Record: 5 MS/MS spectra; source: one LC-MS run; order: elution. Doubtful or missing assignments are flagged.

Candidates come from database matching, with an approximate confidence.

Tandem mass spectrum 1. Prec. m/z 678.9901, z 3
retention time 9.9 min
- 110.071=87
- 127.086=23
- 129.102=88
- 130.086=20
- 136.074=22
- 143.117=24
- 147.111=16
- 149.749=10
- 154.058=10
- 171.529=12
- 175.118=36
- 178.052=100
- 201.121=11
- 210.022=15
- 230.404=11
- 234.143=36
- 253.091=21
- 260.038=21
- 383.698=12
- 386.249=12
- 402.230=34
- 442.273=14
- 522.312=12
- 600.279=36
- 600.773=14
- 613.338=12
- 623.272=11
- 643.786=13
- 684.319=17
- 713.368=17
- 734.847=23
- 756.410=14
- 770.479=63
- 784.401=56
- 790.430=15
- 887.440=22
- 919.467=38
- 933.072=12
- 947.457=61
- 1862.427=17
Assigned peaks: 147.11 = y1; 234.14 = y2; 402.23 = y4; 713.37 = b6; 784.40 = b7; 947.46 = b8; 600.28 = b10^2+; 643.79 = b11^2+; 129.10 = y1-H2O; 130.09 = y1-NH3; 887.44 = y9-CH4SO; 383.70 = b7-H2O^2+; 684.32 = b12-H2O^2+; 734.85 = b13-H2O^2+; 143.12 = a1; 756.41 = a7; 919.47 = a8; 201.12 = internal-VT; 253.09 = internal-HD; 110.07 = Imm-H; 136.07 = Imm-Y
Sequences that fit:
1) [Carbamidomethyl]-LRNANSAYHDSVTM[Oxidation]PASK, probability 35%

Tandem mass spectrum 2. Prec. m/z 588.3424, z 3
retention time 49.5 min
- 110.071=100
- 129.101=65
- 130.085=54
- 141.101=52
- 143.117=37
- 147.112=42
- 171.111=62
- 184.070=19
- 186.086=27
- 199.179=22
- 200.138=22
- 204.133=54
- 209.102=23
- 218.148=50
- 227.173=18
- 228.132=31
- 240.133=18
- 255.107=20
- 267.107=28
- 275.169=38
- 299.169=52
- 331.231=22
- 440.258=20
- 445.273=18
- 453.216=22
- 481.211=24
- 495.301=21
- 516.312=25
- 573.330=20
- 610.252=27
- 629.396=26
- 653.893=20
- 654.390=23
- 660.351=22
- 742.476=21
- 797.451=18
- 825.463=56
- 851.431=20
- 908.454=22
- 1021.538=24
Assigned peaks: 147.11 = y1; 218.15 = y2; 331.23 = y3; 445.27 = y4; 516.31 = y5; 629.40 = y6; 742.48 = y7; 653.89 = y11^2+; 825.46 = y16^2+; 171.11 = b2; 228.13 = b3; 908.45 = b9; 1021.54 = b10; 129.10 = y1-H2O; 130.09 = y1-NH3; 143.12 = a2; 200.14 = a3; 186.09 = internal-AN; 199.18 = internal-LL-CO; 227.17 = internal-LL; 299.17 = internal-LAN; 110.07 = Imm-H; 654.39 = y11^2+ M+1
Sequences that fit:
1) LGGSAAH[Carbamidomethyl]EKLLLANLAK, probability 35%
2) LGGSAAHEK[Carbamidomethyl]LLLANLAK, probability 30%
3) LGGSAAHE[Carbamidomethyl]KLLLANLAK, probability 5%
These differ only in where the modification sits.

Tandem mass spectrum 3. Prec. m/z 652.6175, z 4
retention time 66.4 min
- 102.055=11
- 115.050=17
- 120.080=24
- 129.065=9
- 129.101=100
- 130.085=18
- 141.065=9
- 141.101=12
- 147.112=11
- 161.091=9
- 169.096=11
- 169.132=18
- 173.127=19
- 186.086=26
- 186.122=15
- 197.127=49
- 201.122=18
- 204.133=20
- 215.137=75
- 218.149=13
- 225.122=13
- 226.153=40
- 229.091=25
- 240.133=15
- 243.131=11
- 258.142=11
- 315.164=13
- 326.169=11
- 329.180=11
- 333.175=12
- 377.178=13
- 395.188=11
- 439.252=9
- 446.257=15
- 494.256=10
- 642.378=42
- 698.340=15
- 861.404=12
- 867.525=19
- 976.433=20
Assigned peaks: 147.11 = y1; 333.18 = y2; 446.26 = y3; 642.38 = y5; 867.53 = y7; 243.13 = b2; 129.10 = y1-H2O; 130.09 = y1-NH3; 315.16 = y2-H2O; 225.12 = b2-H2O; 326.17 = b3-H2O; 102.06 = a1; 215.14 = a2; 240.13 = internal-SLG-H2O; 258.14 = internal-SLG; 329.18 = internal-KEA
Sequences that fit:
1) ELTSLGLKEAKDLVDGAPKPVLE[Carbamidomethyl]K, probability 40%

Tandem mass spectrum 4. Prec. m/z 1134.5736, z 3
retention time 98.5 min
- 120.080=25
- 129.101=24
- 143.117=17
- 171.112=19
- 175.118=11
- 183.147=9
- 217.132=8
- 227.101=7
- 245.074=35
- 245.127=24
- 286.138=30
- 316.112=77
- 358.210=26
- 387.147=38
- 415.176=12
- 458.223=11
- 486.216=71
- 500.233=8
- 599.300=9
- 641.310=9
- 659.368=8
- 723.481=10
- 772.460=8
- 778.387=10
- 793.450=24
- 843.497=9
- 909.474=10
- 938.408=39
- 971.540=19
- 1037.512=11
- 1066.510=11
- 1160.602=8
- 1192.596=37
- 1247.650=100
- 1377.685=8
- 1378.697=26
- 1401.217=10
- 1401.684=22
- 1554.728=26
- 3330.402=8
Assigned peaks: 175.12 = y1; 793.45 = y7; 1037.51 = y9; 1247.65 = y11; 1378.70 = y12; 1401.22 = y24^2+; 171.11 = b2; 286.14 = b3; 415.18 = b4; 486.22 = b5; 599.30 = b6; 143.12 = a2; 458.22 = a5; 217.13 = internal-PF-CO; 227.10 = internal-PE; 245.07 = internal-DE; 245.13 = internal-PF; 316.11 = internal-DEA; 358.21 = internal-PFL; 120.08 = Imm-F
Sequences that fit:
1) AVDEAIPEPERDVDKPFLMPIEDVFTITGR as its M+2 isotope, probability 90%
Molecular formula: C152H239N37O49S; Matched intensity: 63%; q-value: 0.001

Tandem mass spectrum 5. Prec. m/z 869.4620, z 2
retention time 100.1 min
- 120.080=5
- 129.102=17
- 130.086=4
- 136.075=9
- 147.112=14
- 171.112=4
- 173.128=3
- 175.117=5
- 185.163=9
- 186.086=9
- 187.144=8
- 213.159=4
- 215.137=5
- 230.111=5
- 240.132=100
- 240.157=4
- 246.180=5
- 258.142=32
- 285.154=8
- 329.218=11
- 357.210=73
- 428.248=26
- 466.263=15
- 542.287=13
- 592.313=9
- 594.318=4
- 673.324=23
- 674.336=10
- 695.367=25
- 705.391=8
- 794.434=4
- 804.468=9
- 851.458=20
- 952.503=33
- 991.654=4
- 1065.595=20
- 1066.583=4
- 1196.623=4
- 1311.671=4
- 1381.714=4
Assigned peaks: 147.11 = y1; 246.18 = y2; 466.26 = y4; 594.32 = y5; 695.37 = y6; 794.43 = y7; 851.46 = y8; 952.50 = y9; 1065.60 = y10; 1196.62 = y11; 1381.71 = y13; 258.14 = b2; 357.21 = b3; 428.25 = b4; 542.29 = b5; 673.32 = b6; 129.10 = y1-H2O; 130.09 = y1-NH3; 240.13 = b2-H2O; 1311.67 = b13-H2O; 329.22 = a3; 171.11 = internal-VA; 185.16 = internal-LV-CO; 186.09 = internal-AN; 187.14 = internal-IT-CO; 213.16 = internal-LV; 215.14 = internal-IT; 230.11 = internal-TQ; 285.15 = internal-VAN; 136.08 = Imm-Y
Sequences that fit:
1) [Carbamyl]-TLVANMITGVTQGYVK, probability 90%
Molecular formula: C76H128N20O24S; Error: -2.1 ppm; Matched intensity: 89%; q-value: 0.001

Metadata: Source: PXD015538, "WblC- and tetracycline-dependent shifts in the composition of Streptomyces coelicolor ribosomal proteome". Organism(s): Streptomyces coelicolor A3(2). Experimental condition: strain: A3(2); material: 70S ribosome fraction; genotype: wild type; treatment: untreated. The digestion used trypsin. Acquisition details: instrument Q Exactive, fragmentation HCD.